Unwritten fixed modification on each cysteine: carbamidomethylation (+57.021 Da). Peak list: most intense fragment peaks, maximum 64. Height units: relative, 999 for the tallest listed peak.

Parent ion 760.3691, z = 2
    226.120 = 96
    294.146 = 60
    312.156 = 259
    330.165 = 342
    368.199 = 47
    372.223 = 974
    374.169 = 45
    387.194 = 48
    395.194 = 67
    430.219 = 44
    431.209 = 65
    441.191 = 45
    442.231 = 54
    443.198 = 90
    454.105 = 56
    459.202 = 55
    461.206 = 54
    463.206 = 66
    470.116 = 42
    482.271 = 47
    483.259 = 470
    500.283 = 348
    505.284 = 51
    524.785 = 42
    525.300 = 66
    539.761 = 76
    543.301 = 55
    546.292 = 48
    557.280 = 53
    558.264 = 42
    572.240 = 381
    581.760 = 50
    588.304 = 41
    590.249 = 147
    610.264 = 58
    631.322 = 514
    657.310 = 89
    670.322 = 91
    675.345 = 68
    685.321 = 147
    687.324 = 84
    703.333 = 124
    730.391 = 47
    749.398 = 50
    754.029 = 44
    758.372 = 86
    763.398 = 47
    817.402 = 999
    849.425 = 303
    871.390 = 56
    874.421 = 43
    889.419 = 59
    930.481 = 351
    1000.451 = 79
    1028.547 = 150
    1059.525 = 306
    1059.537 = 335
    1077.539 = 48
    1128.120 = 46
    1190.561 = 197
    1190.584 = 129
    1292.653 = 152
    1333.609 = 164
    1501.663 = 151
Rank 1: ESLMELWMQPQK (prob. 0.99)
PTMs: none | Formula: C67H106N16O20S2 | Theoretical neutral mass: 1518.7211 Da | Precursor error: +1.7 ppm | Explained intensity: 63% | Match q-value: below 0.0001 | Protein: Transglutaminase-like enzyme (CCNA_01672, A0A0H3C8M8) | Taxon: Caulobacter vibrioides | Residues whose order the peaks leave open: E1-L3, P10-K12
Fragment annotation:
    226.120 = 96 (internal-QP)
    294.146 = 60 (n/a)
    312.156 = 259 (b3-H2O)
    330.165 = 342 (b3)
    368.199 = 47 (n/a)
    372.223 = 974 (y3)
    374.169 = 45 (n/a)
    387.194 = 48 (n/a)
    395.194 = 67 (n/a)
    430.219 = 44 (n/a)
    431.209 = 65 (internal-LWM)
    441.191 = 45 (n/a)
    442.231 = 54 (n/a)
    443.198 = 90 (b4-H2O)
    454.105 = 56 (n/a)
    459.202 = 55 (n/a)
    461.206 = 54 (b4)
    463.206 = 66 (n/a)
    470.116 = 42 (n/a)
    482.271 = 47 (y4-H2O)
    483.259 = 470 (y4-NH3)
    500.283 = 348 (y4)
    505.284 = 51 (n/a)
    524.785 = 42 (n/a)
    525.300 = 66 (n/a)
    539.761 = 76 (n/a)
    543.301 = 55 (n/a)
    546.292 = 48 (n/a)
    557.280 = 53 (n/a)
    558.264 = 42 (n/a)
    572.240 = 381 (b5-H2O)
    581.760 = 50 (n/a)
    588.304 = 41 (n/a)
    590.249 = 147 (b5)
    610.264 = 58 (n/a)
    631.322 = 514 (y5)
    657.310 = 89 (n/a)
    670.322 = 91 (n/a)
    675.345 = 68 (n/a)
    685.321 = 147 (b6-H2O)
    687.324 = 84 (n/a)
    703.333 = 124 (b6)
    730.391 = 47 (n/a)
    749.398 = 50 (n/a)
    754.029 = 44 (n/a)
    758.372 = 86 (n/a)
    763.398 = 47 (n/a)
    817.402 = 999 (y6)
    849.425 = 303 (n/a)
    871.390 = 56 (n/a)
    874.421 = 43 (n/a)
    889.419 = 59 (b7)
    930.481 = 351 (y7)
    1000.451 = 79 (n/a)
    1028.547 = 150 (n/a)
    1059.525 = 306 (y8)
    1059.537 = 335 (n/a)
    1077.539 = 48 (n/a)
    1128.120 = 46 (n/a)
    1190.561 = 197 (y9)
    1190.584 = 129 (n/a)
    1292.653 = 152 (n/a)
    1333.609 = 164 (n/a)
    1501.663 = 151 (n/a)

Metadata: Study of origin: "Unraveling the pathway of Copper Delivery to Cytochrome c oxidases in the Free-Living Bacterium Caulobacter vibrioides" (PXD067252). The sample analysed here came from Caulobacter vibrioides NA1000. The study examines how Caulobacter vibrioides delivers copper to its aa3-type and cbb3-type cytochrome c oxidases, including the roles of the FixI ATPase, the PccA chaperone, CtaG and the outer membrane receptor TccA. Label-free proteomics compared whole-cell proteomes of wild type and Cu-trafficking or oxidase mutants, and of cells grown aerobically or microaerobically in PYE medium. Sample conditions: strain: NA1000; material: whole cells. Enzymatic digestion was performed using trypsin. The measurements were made on timsTOF Pro.